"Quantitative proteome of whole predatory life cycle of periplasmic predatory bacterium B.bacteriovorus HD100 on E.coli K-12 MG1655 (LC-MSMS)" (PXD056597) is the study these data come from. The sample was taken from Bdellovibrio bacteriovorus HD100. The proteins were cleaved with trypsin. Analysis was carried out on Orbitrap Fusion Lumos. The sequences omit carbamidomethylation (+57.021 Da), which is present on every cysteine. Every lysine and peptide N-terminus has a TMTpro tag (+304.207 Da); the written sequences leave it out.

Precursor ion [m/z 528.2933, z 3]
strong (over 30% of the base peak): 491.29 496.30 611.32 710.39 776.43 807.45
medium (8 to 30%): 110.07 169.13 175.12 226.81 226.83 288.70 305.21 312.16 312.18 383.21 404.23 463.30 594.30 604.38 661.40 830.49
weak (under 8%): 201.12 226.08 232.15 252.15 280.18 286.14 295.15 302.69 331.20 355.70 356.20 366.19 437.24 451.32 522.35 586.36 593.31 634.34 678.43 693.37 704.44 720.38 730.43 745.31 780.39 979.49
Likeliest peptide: WLGDPVDLAHR, probability 99%
Mass error: -0.5 ppm
Share of listed intensity explained: 81%
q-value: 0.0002
Protein: Regulatory protein RecX (recX, Q6MQG6)
Location: 44-54
Neutral mass: 1581.858 Da
Stretches of unproven order: none
Fragment ions:
- 175.12: y1 +R
- 312.18: y2 +H
- 383.21: y3 +A
- 496.30: y4 +L
- 611.32: y5 +D
- 710.39: y6 +V
- 355.70: y6++
- 807.45: y7 +P
- 404.23: y7++
- 979.49: y9 +GD
- 491.29: b1 +W
- 604.38: b2 +L
- 661.40: b3 +G
- 776.43: b4 +D
- 295.15: y2-NH3
- 366.19: y3-NH3
- 593.31: y5-H2O
- 594.30: y5-NH3
- 693.37: y6-NH3
- 586.36: b2-H2O
- 463.30: a1
- 286.14: internal LGD
- 312.16: internal DPV
- 110.07: imm. H
- 305.21: cleaved tag